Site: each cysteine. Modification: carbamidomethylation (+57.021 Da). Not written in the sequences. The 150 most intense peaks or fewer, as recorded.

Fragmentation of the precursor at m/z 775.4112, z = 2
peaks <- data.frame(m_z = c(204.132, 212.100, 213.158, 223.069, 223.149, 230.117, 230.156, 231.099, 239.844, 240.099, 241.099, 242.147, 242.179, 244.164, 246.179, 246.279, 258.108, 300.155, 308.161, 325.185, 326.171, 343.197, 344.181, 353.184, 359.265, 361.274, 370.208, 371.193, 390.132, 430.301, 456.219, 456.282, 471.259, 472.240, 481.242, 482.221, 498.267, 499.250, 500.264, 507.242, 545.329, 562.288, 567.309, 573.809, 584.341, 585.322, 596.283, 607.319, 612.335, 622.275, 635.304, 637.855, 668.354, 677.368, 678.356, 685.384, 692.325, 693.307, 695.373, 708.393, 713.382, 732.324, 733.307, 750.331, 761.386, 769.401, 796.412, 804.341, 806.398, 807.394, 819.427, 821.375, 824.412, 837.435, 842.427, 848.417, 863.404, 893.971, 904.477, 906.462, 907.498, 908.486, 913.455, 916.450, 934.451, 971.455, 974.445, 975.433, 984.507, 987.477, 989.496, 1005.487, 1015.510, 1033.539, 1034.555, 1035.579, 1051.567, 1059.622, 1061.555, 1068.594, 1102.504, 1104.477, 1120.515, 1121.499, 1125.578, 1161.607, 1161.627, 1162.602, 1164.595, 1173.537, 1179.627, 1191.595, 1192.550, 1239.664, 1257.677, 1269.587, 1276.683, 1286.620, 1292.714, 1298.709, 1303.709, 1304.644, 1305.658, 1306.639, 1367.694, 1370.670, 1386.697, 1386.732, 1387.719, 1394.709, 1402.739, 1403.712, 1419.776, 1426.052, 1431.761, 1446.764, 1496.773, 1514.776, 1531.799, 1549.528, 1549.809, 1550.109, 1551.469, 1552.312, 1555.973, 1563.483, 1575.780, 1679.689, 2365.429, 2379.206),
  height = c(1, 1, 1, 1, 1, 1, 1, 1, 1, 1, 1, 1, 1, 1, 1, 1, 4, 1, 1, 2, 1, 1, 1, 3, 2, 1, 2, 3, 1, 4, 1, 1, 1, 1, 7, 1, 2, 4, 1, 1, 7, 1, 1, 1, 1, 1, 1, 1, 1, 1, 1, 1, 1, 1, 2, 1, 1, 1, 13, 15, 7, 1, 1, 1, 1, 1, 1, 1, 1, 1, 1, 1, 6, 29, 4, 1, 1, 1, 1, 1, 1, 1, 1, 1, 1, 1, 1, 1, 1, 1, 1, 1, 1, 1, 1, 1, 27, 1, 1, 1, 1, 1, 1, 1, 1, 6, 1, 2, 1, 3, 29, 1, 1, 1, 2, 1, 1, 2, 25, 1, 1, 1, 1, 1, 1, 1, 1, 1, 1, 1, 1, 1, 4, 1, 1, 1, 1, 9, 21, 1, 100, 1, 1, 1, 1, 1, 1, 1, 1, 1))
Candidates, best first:
1. EQIQK[hydroxyisobutyryl]EYDALVK (0.90)
Calculated monoisotopic mass: 1548.8035 Da | Precursor mass error: +2.8 ppm | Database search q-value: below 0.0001 | From protein: Unconventional myosin-VI (Myo6, Q64331) | Protein positions: 893-904 | Precursor neutral mass: 1548.808 Da | Order not shown by the fragments: E1-Q2
Identified fragments: y2 = 246.179, y3 = 359.265, y4 = 430.301, y5 = 545.329, y6 = 708.393, y7 = 837.435, y8 = 1051.567, y9 = 1179.627, y10 = 1292.714, b2 = 258.108, b3 = 371.193, b4 = 499.250, b5 = 713.382, b6 = 842.427, b7 = 1005.487, b8 = 1120.515, b9++ = 596.283, b10 = 1304.644, b11 = 1403.712, y7-H2O = 819.427, y9-H2O = 1161.607, y10-H2O++ = 637.855, b2-H2O = 240.099, b3-H2O = 353.184, b4-H2O = 481.242, b4-NH3 = 482.221, b5-H2O = 695.373, b6-H2O = 824.412, b7-H2O = 987.477, b8-H2O = 1102.504, b9-H2O = 1173.537, b10-H2O = 1286.620, a2 = 230.117, a3 = 343.197, a4 = 471.259, a5 = 685.384, precursor = 1549.809, LV internal = 213.158, DAL internal = 300.155, K[hydroxyisobutyryl]E-H2O internal = 326.171, K[hydroxyisobutyryl]E internal = 344.181, QIQ internal = 370.208, IQK[hydroxyisobutyryl] internal = 456.282, QK[hydroxyisobutyryl]E internal = 472.240, K[hydroxyisobutyryl]EY internal = 507.242, QIQK[hydroxyisobutyryl] internal = 584.341, IQK[hydroxyisobutyryl]E internal = 585.322, K[hydroxyisobutyryl]EYD internal = 622.275, QK[hydroxyisobutyryl]EY internal = 635.304, y9-H2O isotope = 1162.602, b10 isotope = 1305.658

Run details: Source species: Mus musculus. Sample details: material: kidney. Enzyme: trypsin. Run on timsTOF Pro. Peaks come from MaxQuant's processed lists, in which most multiply charged fragments are given as 1+.